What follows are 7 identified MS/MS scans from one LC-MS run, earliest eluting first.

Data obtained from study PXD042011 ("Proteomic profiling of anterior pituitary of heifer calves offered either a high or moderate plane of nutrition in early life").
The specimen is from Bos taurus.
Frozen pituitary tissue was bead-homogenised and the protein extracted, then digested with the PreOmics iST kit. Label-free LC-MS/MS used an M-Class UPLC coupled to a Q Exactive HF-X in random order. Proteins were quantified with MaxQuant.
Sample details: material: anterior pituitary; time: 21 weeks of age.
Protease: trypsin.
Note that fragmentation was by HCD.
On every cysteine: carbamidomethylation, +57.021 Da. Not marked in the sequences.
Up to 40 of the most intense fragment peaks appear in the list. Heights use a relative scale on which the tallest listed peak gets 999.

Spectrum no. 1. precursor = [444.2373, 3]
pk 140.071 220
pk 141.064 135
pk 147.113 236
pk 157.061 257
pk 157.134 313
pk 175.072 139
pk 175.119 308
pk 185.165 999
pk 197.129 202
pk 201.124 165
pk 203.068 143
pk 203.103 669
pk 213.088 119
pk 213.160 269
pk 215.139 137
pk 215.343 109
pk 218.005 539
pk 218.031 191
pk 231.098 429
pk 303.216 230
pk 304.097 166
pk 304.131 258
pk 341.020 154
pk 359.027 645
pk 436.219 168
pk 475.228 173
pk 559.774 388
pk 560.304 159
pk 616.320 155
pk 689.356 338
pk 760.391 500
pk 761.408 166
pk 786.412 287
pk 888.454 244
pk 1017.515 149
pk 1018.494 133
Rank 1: VLTEQAEQERK
Reliability: confident
Elemental formula: C55H95N17O21
Calculated monoisotopic mass: 1329.6888 Da
Mass error: +0.9 ppm
Order not shown by the fragments: E7-E9
Ions assigned: 147.113 = y1, 185.165 = a2, 213.160 = b2, 303.216 = y2, 436.219 = y7-NH3++, 559.774 = y9++, 616.320 = y10++, 689.356 = y5, 760.391 = y6, 888.454 = y7, 1017.515 = y8

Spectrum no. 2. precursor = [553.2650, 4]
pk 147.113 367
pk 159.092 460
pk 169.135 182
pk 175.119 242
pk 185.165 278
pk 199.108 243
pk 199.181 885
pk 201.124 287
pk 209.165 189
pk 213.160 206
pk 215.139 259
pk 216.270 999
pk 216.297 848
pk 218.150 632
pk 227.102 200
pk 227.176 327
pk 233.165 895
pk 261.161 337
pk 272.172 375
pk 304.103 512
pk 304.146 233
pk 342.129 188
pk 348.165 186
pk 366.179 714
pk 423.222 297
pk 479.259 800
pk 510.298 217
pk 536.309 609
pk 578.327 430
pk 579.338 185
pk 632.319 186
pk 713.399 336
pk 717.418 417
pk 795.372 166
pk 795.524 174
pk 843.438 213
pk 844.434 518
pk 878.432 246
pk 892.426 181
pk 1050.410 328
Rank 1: DIHLVPEDIKPCCNWDAK
Reliability: fairly confident
Elemental formula: C96H148N26O30S2
Calculated monoisotopic mass: 2209.0296 Da
Mass error: +0.6 ppm
Organism: Bos taurus
Order not shown by the fragments: D1-H3, P6-K10, P11-D16
Ions assigned: 147.113 = y1, 159.092 = immonium W, 201.124 = a2, 218.150 = y2, 342.129 = PED internal, 348.165 = b3-H2O, 366.179 = b3, 479.259 = b4, 578.327 = b5, 1050.410 = y8

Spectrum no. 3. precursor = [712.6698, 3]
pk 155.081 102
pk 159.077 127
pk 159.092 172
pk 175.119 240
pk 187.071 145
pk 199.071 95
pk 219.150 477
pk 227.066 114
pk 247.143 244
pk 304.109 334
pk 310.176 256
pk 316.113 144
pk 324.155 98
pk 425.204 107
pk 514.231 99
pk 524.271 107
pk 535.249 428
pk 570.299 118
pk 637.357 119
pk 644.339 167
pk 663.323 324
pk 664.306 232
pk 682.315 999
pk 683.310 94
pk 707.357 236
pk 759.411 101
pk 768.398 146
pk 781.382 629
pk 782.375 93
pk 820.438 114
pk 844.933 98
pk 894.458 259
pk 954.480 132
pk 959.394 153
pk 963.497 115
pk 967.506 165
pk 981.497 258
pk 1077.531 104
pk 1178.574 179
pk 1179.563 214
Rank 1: RFNSGTYNNQWMIVDYK
Reliability: fairly confident
Elemental formula: C96H138N26O28S
Calculated monoisotopic mass: 2134.9895 Da
Mass error: -0.9 ppm
Organism: Bos taurus
Order not shown by the fragments: R1-T6, Y7-Q10, Y16-K17
Ions assigned: 159.092 = immonium W, 310.176 = y2, 425.204 = y3, 524.271 = y4, 637.357 = y5, 663.323 = b6, 768.398 = y6, 954.480 = y7, 1178.574 = y9-H2O, 1179.563 = y9-NH3
Looks chimeric with: IGEEQSAEDAEDGPPELLFIHGGHTAK/4 at m/z 712.59, with 570.299 = y6, 707.357 = y7, 959.394 = b9, 967.506 = y9

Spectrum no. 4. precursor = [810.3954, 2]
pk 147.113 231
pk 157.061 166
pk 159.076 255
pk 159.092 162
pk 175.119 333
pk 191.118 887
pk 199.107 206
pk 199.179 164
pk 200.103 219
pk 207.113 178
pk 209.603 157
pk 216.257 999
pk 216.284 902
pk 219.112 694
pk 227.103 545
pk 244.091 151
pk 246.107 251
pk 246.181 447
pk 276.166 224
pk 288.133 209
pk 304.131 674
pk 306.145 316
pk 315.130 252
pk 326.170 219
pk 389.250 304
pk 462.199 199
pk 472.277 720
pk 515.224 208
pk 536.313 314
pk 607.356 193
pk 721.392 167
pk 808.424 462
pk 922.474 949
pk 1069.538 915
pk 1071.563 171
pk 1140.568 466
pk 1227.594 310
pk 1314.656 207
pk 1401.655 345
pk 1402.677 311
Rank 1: AFSSSAFNSNAFLTR
Reliability: confident
Elemental formula: C72H106N20O23
Calculated monoisotopic mass: 1618.7740 Da
Mass error: +1.4 ppm
Organism: Bos taurus
Order not shown by the fragments: A1-F2
Ions assigned: 159.076 = SA internal, 175.119 = y1, 191.118 = a2, 219.112 = b2, 246.107 = SSA internal, 276.166 = y2, 288.133 = b3-H2O, 306.145 = b3, 389.250 = y3, 462.199 = b5-H2O, 536.313 = y4, 607.356 = y5, 721.392 = y6, 808.424 = y7, 922.474 = y8, 1069.538 = y9, 1140.568 = y10, 1227.594 = y11, 1314.656 = y12, 1401.655 = y13

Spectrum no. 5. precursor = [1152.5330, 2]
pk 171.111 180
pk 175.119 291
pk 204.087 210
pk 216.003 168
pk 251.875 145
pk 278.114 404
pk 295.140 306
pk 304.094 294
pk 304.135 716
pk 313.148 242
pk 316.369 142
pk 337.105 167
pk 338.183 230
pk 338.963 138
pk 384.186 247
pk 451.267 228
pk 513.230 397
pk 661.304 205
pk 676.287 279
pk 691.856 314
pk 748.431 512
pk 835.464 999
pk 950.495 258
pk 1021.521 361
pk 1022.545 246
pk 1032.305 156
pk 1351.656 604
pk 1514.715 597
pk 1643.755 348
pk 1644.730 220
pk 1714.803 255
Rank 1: YNPTNAEYGCLADSPSLLYR
Reliability: confident
Elemental formula: C101H150N26O34S
Calculated monoisotopic mass: 2303.0528 Da
Mass error: -0.6 ppm
Organism: Bos taurus
Order not shown by the fragments: Y1-N2, P3-N5, G9-L11, P15-L17
Ions assigned: 175.119 = y1, 278.114 = b2, 295.140 = NPT-H2O internal, 313.148 = NPT internal, 338.183 = y2, 384.186 = PTNA internal, 451.267 = y3, 513.230 = PTNAE internal, 661.304 = b6, 676.287 = PTNAEY internal, 748.431 = y6, 835.464 = y7, 950.495 = y8, 1021.521 = y9, 1351.656 = y12, 1514.715 = y13, 1643.755 = y14, 1714.803 = y15

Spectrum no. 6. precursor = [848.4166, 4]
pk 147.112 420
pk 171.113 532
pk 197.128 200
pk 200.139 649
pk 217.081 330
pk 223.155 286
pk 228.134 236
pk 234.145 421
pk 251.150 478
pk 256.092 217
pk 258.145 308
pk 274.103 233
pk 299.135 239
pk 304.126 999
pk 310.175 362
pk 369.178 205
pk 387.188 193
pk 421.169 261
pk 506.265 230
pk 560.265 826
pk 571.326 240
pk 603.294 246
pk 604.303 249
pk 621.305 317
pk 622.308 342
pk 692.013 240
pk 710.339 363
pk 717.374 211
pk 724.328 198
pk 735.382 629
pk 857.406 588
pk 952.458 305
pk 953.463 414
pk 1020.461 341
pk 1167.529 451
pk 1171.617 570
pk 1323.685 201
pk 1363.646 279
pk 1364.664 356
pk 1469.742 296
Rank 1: IGSEFPGAQVTIKPDKDDEPVFYFGDVEYK
Reliability: fairly confident
Elemental formula: C157H228N34O50
Calculated monoisotopic mass: 3389.6344 Da
Mass error: +0.9 ppm
Organism: Bos taurus
Order not shown by the fragments: I1-G2, F5-E19, P20-V21, G25-E28
Ions assigned: 147.112 = y1, 171.113 = b2, 256.092 = GSE-H2O internal, 258.145 = b3, 274.103 = GSE internal, 310.175 = y2, 369.178 = b4-H2O, 387.188 = b4, 421.169 = GSEF internal, 710.339 = y6, 857.406 = y7, 1020.461 = y8, 1167.529 = y9, 1363.646 = y11

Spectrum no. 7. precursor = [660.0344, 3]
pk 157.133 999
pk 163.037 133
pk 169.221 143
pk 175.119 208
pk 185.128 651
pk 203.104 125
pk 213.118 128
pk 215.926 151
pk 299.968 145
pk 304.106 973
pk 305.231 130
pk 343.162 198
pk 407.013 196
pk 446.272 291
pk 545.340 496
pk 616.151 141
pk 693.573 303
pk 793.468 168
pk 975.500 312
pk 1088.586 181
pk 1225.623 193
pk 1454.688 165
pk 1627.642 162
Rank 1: AIVNELLHLGCNVVIASR
Reliability: fairly confident
Elemental formula: C86H148N26O25S
Calculated monoisotopic mass: 1977.0830 Da
Mass error: -0.8 ppm
Organism: Bos taurus
Order not shown by the fragments: A1-I2, V3-H8, G10-V13, I15-S17
Ions assigned: 157.133 = a2, 175.119 = y1, 185.128 = b2, 343.162 = VNE internal, 446.272 = y4, 545.340 = y5, 975.500 = y9, 1088.586 = y10